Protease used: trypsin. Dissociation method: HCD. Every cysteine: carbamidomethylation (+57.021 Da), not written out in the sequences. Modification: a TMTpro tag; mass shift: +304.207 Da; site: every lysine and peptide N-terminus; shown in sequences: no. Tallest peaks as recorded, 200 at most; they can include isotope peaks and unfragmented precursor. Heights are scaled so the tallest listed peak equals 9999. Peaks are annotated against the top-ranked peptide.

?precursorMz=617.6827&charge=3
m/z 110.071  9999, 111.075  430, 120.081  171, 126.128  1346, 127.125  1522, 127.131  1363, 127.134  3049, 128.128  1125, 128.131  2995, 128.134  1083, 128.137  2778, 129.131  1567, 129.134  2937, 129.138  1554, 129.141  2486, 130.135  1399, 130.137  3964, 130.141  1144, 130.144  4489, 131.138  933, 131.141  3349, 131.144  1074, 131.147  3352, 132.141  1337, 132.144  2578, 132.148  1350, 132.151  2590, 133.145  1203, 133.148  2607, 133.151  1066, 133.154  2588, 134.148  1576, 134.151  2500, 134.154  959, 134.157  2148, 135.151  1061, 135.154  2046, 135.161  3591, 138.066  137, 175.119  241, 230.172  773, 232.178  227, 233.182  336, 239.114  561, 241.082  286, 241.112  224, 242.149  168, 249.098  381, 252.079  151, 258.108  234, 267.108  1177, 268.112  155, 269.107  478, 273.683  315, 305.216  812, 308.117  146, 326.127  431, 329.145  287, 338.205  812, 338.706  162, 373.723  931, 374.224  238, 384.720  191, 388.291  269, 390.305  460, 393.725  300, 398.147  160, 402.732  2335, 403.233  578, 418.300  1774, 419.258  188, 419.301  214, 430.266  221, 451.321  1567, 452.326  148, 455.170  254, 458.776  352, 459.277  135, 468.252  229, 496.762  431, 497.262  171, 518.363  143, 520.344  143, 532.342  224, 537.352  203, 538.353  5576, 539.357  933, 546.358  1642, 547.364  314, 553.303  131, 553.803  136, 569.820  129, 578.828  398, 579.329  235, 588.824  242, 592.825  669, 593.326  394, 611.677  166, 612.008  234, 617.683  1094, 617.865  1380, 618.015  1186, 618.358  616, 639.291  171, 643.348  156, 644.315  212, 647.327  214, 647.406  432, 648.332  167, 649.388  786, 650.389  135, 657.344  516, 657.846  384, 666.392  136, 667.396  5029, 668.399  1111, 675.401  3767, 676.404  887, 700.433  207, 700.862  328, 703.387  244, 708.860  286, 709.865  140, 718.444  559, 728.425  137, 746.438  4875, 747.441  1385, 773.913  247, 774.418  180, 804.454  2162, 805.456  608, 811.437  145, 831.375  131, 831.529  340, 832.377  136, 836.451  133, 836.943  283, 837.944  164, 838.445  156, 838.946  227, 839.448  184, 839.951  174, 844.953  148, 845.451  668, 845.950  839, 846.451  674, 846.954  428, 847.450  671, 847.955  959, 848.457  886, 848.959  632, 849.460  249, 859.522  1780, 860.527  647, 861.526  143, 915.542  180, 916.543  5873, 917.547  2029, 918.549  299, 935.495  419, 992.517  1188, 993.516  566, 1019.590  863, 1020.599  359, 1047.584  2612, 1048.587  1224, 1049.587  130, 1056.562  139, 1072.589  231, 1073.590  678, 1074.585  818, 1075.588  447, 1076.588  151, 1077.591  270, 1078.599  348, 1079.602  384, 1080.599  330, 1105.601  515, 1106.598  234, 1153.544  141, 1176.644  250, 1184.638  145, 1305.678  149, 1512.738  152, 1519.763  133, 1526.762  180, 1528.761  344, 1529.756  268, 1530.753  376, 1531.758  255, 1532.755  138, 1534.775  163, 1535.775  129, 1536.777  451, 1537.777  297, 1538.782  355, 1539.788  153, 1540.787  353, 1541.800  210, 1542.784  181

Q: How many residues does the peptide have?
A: 11 residues in total.

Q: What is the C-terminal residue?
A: The residue is lysine (K).

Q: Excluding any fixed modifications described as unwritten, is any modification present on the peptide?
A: The answer is no.

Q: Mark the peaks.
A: 451.321: y1, 538.353: y2, 667.396: y3, 804.454: y4, 402.732: y4++, 935.495: y5, 468.252: y5++, 992.517: y6, 496.762: y6++, 1105.601: y7, 553.303: y7++, 1176.644: y8, 588.824: y8++, 1305.678: y9, 418.300: b1, 546.358: b2, 675.401: b3, 746.438: b4, 859.522: b5, 916.543: b6, 1047.584: b7, 1184.638: b8, 592.825: b8++, 657.344: b9++, 700.862: b10++, 520.344: y2-H2O, 649.388: y3-H2O, 393.725: y4-H2O++, 708.860: y10-NH3++, 728.425: b4-H2O, 390.305: a1, 518.363: a2, 647.406: a3, 718.444: a4, 831.529: a5, 1019.590: a7, 611.677: precursor-H2O+++, 612.008: precursor-NH3+++, 617.683: precursor+++, 239.114: internal HE-CO, 241.112: internal MH-CO, 242.149: internal ALG, 249.098: internal HE-H2O, 258.108: internal QE, 267.108: internal HE, 269.107: internal MH, 326.127: internal GMH, 329.145: internal QEA, 398.147: internal MHE, 455.170: internal GMHE, 110.071: immonium H, 305.216: whole tag, 126.128: reporter ion, 127.125: reporter ion, 127.131: reporter ion, 127.134: reporter ion, 128.128: reporter ion, 128.131: reporter ion, 128.134: reporter ion, 128.137: reporter ion, 129.131: reporter ion, 129.134: reporter ion, 129.138: reporter ion, 129.141: reporter ion, 130.135: reporter ion, 130.137: reporter ion, 130.141: reporter ion, 130.144: reporter ion, 131.138: reporter ion, 131.141: reporter ion, 131.144: reporter ion, 131.147: reporter ion, 132.141: reporter ion, 132.144: reporter ion, 132.148: reporter ion, 132.151: reporter ion, 133.145: reporter ion, 133.148: reporter ion, 133.151: reporter ion, 133.154: reporter ion, 134.148: reporter ion, 134.151: reporter ion, 134.154: reporter ion, 134.157: reporter ion, 135.151: reporter ion, 135.154: reporter ion, 135.161: reporter ion, 111.075: immonium H isotope, 268.112: internal HE isotope, 403.233: y4++ isotope, 419.301: b1 isotope, 452.326: y1 isotope, 497.262: y6++ isotope, 539.357: y2 isotope, 547.364: b2 isotope, 553.803: y7++ isotope, 593.326: b8++ isotope, 618.015: precursor+++ isotope, 650.389: y3-H2O isotope, 657.846: b9++ isotope, 668.399: y3 isotope, 676.404: b3 isotope, 747.441: b4 isotope, 805.456: y4 isotope, 860.527: b5 isotope, 861.526: b5 2nd isotope, 917.547: b6 isotope, 918.549: b6 2nd isotope, 993.516: y6 isotope, 1020.599: a7 isotope, 1048.587: b7 isotope, 1049.587: b7 2nd isotope, 1106.598: y7 isotope

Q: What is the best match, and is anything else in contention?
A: LQEALGMHESK
Certainty: 0.99

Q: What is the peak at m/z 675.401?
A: Ion b3 is the peak at m/z 675.401: the first 3 residues (LQE), charge 1+.

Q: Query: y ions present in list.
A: y1, y2, y3, y4, y5, y6, y7, y8 and y9.

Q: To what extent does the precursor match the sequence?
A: Computed m/z 617.6812, giving +2.5 ppm error.